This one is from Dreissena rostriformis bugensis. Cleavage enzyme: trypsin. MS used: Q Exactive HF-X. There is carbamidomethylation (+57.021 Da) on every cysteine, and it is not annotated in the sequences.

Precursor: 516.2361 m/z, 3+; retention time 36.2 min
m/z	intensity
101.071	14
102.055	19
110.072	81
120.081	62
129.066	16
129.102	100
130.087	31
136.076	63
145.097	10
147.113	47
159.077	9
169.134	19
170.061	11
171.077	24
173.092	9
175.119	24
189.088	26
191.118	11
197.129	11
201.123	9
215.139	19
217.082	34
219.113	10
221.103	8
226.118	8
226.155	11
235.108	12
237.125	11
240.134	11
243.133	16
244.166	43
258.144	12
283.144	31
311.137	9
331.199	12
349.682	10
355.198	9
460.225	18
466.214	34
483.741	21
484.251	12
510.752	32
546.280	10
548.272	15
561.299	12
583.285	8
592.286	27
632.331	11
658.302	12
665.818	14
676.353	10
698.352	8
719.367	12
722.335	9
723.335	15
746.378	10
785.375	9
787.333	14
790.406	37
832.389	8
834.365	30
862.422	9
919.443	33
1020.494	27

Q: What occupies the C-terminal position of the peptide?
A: K = lysine.

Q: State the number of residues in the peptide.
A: 14 residues in total.

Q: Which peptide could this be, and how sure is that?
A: {"TDFYTGGEKGQSEK": 0.99}

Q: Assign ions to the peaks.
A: 101.071 (imm. Q), 102.055 (imm. E), 120.081 (imm. F), 129.102 (y1-H2O), 130.087 (y1-NH3), 136.076 (imm. Y), 147.113 (y1), 173.092 (y3-H2O²⁺), 189.088 (a2), 217.082 (b2), 237.125 (y4-H2O²⁺), 258.144 (y2-H2O), 460.225 (y9²⁺), 510.752 (y10²⁺), 548.272 (y5), 583.285 (y11-H2O²⁺), 592.286 (y11²⁺), 665.818 (y12²⁺), 676.353 (y6), 723.335 (y13²⁺), 862.422 (y8), 919.443 (y9), 1020.494 (y10)

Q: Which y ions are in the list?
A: y1, y5, y6, y8, y9, y10, y11, y12 and y13.